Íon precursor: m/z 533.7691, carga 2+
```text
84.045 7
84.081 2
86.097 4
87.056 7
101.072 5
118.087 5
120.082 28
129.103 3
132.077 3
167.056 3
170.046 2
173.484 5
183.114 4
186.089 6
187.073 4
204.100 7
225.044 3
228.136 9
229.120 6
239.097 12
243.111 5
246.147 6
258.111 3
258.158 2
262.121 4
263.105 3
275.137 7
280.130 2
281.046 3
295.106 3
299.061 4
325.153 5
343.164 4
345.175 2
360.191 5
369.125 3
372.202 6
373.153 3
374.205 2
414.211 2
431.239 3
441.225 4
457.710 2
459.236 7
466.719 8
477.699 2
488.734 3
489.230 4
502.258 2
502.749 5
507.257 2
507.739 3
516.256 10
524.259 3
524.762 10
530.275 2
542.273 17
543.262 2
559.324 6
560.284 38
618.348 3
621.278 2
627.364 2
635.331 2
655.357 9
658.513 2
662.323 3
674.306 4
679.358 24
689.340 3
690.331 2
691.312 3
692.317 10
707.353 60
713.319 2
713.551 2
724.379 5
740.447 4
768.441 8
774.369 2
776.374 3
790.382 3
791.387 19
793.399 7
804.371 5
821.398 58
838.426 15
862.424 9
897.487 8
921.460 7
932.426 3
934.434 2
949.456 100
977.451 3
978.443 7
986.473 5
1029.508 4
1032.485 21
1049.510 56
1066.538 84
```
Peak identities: y1 = 118.087 | y2 = 246.147 | y3 = 360.191 | y4 = 507.257 | b2 = 258.158 | b3 = 372.202 | b4 = 459.236 | b5 = 560.284 | b6 = 707.353 | b7 = 821.398 | b8 = 949.456 | y2-H2O = 228.136 | y2-NH3 = 229.120 | y3-NH3 = 343.164 | b4-H2O = 441.225 | b5-H2O = 542.273 | b5-NH3 = 543.262 | b6-H2O = 689.340 | b6-NH3 = 690.331 | b6-H2O++ = 345.175 | b7-NH3 = 804.371 | b8-NH3 = 932.426 | b8-NH3++ = 466.719 | a4 = 431.239 | a6 = 679.358 | a7 = 793.399 | a8 = 921.460 | prec-H2O++ = 524.762 | prec = 1066.538 | internal NQ = 243.111 | internal FN = 262.121 | imm Q-NH3 = 84.045 | imm N = 87.056 | imm Q = 101.072 | imm F = 120.082
Assignment: RTNSTFNQV - very strong, 99%
Mods: none; Elemental formula: C44H71N15O16; Monoisotopic mass: 1065.5203 Da; Precursor error: +3.1 ppm; Backbone bonds with an ion: 7 of 8; From protein: Large ribosomal subunit protein eL18 (RPL18, Q07020); Species: Homo sapiens; Residues the ladder does not order: R1-T2
Looks chimeric with: LSM(ox)SQGAVANA/2 at m/z 532.76, with y2 = 204.100 | y3 = 275.137 | y4 = 374.205 | b7 = 691.312 | b8 = 790.382

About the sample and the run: Organism(s): Homo sapiens. Experimental condition: run type: fraction series; strain: SK-N-MC expressing HLA-A*02:01; material: cells; health: Ewing sarcoma; treatment: untreated; extract: HLA class I peptides (bb7.2 immunoprecipitation); fraction: 2. No protease was used to prepare these peptides. Acquisition instrument: Orbitrap Fusion.